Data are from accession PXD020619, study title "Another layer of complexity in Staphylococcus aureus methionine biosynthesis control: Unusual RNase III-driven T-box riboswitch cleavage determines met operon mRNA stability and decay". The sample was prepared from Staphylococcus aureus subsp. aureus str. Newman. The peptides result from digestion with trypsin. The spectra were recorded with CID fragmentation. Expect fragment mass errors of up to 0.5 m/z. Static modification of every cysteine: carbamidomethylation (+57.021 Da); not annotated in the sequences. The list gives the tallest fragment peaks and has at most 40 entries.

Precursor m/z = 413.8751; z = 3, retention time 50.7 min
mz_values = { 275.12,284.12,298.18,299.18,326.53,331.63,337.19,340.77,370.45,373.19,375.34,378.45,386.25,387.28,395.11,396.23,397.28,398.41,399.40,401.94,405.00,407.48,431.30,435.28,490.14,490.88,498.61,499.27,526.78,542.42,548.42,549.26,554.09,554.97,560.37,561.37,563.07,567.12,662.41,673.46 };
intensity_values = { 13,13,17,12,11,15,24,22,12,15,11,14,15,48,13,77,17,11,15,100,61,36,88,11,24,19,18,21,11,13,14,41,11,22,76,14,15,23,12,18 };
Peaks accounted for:
y3 +YLK(+8)	431.30
y4 +E	560.37
y5 +L	673.46
y5^2	337.19
b5	567.12
b5^2	284.12
b6^2 +L	340.77
b7^2 +E	405.00
b7-18^2	396.23
b3 or y6^2	395.11
y4 13C	561.37
Peptide call: EHQGDLEYLK(+8)
Chance of being right: 70%
Observed mass: 1238.603 Da